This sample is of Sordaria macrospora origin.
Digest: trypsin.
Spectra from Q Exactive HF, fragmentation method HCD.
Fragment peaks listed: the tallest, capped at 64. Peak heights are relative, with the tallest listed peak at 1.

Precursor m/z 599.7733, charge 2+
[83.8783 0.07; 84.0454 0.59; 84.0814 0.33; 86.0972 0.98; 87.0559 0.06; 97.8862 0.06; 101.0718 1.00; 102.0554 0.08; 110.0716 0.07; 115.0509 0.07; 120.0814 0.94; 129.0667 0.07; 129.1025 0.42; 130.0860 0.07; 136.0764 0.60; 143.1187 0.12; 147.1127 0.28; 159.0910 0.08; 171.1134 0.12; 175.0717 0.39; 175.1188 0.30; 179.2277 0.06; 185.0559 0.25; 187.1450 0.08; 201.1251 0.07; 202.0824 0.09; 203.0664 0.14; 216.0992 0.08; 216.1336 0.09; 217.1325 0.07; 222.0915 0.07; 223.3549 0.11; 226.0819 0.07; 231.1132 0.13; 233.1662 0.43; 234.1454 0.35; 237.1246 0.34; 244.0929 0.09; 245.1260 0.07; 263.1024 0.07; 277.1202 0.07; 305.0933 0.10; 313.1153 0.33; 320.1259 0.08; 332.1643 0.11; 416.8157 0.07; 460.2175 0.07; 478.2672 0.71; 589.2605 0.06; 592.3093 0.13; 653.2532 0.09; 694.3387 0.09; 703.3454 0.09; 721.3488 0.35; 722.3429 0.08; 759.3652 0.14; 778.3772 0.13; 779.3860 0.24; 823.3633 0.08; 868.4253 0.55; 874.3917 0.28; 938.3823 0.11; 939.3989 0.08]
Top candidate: DSQFENPFSK [99%]
Formula: C53H75N13O19 | Error: +1.5 ppm | Matched intensity: 53% | From protein: FAD-dependent oxidoreductase 2 FAD-binding domain-containing protein (SMACR_03624, A0A8S8ZZ36) | Protein positions: 460-469 | Residues the ladder does not order: D1-S2, P7-F8
Marked peaks: 84.0454 (imm. E-H2O), 84.0814 (imm. K-NH3), 87.0559 (imm. N), 101.0718 (imm. Q), 102.0554 (imm. E), 120.0814 (imm. F), 129.1025 (y1-H2O), 130.0860 (y1-NH3), 147.1127 (y1), 175.0717 (a2), 185.0559 (b2-H2O), 203.0664 (b2), 216.1336 (y2-H2O), 234.1454 (y2), 313.1153 (b3-H2O), 478.2672 (y4), 592.3093 (y5), 703.3454 (y6-H2O), 721.3488 (y6), 868.4253 (y7)